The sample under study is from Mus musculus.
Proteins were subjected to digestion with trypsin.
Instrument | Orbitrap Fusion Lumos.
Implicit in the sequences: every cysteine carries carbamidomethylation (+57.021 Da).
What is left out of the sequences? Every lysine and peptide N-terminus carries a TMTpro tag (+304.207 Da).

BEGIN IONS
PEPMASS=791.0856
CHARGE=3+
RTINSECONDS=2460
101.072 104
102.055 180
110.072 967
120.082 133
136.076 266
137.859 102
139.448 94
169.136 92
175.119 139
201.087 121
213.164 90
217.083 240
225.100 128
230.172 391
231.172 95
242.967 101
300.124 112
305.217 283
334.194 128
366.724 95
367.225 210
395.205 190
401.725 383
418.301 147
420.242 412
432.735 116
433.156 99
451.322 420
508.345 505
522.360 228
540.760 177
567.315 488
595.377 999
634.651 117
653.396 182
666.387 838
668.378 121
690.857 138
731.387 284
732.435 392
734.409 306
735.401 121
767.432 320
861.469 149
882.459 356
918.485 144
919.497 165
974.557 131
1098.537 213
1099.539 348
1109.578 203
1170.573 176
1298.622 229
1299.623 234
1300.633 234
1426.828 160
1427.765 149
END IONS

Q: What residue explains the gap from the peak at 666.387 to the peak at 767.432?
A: gap=101.045; residue=threonine (T); residue mass=101.048

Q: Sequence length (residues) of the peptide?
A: 16 residues.

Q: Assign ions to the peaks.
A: 595.377 is y3, 110.072 is H immonium, 666.387 is b3, 508.345 is y2, 567.315 is b2, 451.322 is y1, 420.242 is b1, 732.435 is y4, 882.459 is b5, 767.432 is b4, 305.217 is tag ion, 217.083 is internal-TD, 1299.623 is b9 isotope, 1300.633 is b9 2nd isotope, 1298.622 is b9, 1098.537 is b7, 102.055 is E immonium, 861.469 is y5, 120.082 is F immonium, 974.557 is y6, 225.100 is internal-HS, 201.087 is internal-AE, 366.724 is y4^2

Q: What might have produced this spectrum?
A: DFVTDTDAEVLEHSGK (0.99)

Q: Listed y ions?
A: y1, y2, y3, y4, y5 and y6.